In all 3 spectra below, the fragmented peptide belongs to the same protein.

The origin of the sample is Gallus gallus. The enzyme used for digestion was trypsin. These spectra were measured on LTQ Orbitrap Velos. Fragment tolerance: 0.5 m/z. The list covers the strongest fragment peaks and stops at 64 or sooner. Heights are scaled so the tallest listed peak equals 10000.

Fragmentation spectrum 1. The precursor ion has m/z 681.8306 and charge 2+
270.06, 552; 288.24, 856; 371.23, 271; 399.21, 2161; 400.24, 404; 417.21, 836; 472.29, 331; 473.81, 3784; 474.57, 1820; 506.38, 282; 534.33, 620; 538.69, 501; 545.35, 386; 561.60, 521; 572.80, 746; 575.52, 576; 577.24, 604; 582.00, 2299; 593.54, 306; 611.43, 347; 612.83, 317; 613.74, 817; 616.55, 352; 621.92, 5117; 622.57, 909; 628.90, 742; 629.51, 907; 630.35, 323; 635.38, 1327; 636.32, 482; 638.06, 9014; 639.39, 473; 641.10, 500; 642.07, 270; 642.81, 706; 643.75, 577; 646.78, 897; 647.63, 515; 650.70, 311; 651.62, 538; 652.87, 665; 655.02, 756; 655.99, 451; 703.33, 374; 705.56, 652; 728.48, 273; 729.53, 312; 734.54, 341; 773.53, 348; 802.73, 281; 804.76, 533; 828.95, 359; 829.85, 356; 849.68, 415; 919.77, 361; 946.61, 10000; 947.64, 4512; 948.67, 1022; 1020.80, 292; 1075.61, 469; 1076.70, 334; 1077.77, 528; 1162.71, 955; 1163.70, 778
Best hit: SLSEPDVTC(cam)NIK, 99%
Fragment assignments:
- 288.24: b_3
- 399.21: b_4-H2O
- 400.24: b_4-H2O 13C
- 417.21: b_4
- 473.81: y_8++
- 534.33: y_4
- 582.00: y_10++
- 611.43: b_6-H2O
- 629.51: b_6 or y_11-H2O++
- 635.38: y_5
- 636.32: y_5 13C
- 728.48: b_7
- 734.54: y_6
- 946.61: y_8
- 947.64: y_8 13C
- 1162.71: y_10
- 1163.70: y_10 13C

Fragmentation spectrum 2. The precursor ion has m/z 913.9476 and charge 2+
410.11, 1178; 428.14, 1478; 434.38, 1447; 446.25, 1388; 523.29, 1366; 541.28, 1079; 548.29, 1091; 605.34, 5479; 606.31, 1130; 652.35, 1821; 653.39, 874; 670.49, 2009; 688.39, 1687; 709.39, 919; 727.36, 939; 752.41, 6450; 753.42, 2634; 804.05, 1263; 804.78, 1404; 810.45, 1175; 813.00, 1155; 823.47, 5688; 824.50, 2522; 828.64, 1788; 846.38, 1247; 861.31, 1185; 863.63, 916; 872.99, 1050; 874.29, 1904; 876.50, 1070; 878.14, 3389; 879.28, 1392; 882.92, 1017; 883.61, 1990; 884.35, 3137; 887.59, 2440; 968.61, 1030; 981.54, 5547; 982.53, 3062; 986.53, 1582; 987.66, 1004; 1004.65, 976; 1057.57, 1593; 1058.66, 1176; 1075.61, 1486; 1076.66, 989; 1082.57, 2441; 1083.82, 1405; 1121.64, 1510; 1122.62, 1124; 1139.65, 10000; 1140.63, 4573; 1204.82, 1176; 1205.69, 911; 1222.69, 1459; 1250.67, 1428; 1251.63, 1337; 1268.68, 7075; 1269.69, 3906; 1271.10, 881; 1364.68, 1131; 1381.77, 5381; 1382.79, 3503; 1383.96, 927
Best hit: TTSGVIEGTSAAFGNTWK, 99%
Fragment assignments:
- 434.38: y_3
- 446.25: b_5
- 541.28: b_6-H2O
- 548.29: y_4
- 605.34: y_5
- 606.31: y_5 13C
- 670.49: b_7-H2O
- 688.39: b_7
- 727.36: b_8-H2O
- 752.41: y_6
- 753.42: y_6 13C
- 813.00: y_16++
- 823.47: y_7
- 824.50: y_7 13C
- 846.38: b_9
- 863.63: y_17++
- 876.50: y_8-H2O
- 981.54: y_9
- 982.53: y_9 13C
- 986.53: b_11-H2O
- 987.66: b_11-H2O 13C
- 1004.65: b_11
- 1057.57: b_12-H2O
- 1058.66: b_12-H2O 13C
- 1075.61: b_12
- 1076.66: b_12 13C
- 1082.57: y_10
- 1121.64: y_11-H2O
- 1139.65: y_11
- 1140.63: y_11 13C
- 1222.69: b_13
- 1250.67: y_12-H2O
- 1268.68: y_12
- 1269.69: y_12 13C
- 1364.68: y_13-NH3
- 1381.77: y_13
- 1382.79: y_13 13C

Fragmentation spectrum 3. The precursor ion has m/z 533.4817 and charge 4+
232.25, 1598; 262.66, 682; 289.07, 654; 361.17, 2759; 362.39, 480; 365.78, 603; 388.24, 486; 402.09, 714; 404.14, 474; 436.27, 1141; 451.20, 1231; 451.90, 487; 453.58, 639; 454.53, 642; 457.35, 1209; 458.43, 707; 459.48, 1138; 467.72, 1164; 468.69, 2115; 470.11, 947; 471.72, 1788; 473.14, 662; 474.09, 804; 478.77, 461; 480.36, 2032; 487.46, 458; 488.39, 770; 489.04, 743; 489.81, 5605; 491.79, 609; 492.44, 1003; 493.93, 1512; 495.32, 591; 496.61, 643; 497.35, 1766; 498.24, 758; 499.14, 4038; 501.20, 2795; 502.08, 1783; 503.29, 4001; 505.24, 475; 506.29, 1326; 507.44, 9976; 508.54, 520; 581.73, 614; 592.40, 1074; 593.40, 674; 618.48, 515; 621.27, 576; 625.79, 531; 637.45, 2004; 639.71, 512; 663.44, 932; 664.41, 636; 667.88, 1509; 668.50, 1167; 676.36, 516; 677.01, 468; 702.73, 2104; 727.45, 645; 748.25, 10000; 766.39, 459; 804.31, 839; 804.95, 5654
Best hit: IC(cam)KYDEHEC(cam)VC(cam)IYEGR, 99%
Fragment assignments:
- 232.25: y_2
- 361.17: y_3
- 474.09: b_7++
- 499.14: b_11+++
- 506.29: y_4-H2O
- 618.48: b_9++
- 637.45: y_5
- 663.44: b_5-NH3
- 667.88: b_10++
- 748.25: b_11++
- 804.31: b_12++

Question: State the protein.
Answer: VWFD domain-containing protein (MUC5ACL, A0A8V0ZTK4).